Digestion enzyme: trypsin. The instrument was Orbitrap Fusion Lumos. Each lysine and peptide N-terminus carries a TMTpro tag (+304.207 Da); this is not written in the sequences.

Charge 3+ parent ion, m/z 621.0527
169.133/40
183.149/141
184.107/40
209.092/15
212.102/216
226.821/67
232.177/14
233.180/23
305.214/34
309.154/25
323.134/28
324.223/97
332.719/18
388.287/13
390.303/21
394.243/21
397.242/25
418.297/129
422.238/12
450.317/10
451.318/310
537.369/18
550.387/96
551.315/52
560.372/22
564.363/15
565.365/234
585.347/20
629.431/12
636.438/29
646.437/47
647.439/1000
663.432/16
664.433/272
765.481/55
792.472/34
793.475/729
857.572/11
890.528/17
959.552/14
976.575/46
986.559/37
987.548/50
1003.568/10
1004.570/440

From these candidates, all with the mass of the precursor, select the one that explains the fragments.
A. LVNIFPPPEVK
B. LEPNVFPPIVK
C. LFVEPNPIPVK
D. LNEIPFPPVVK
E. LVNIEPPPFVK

C fits best.

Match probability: 99%
Annotation:
y3: 647.439
b4: 793.475
b6: 1004.570
y1: 451.318
b3: 664.433
b2: 565.365
int PN: 212.102
b1: 418.297
y3^2: 324.223
y2: 550.387
a4: 765.481
b6-NH3: 987.548
a6: 976.575
int PN-CO: 184.107
b6-H2O: 986.559
cleaved tag: 305.214
a3: 636.438
int PNP: 309.154
a1: 390.303
a2: 537.369
b5: 890.528
int PNPI: 422.238
y3-H2O: 629.431
y5: 857.572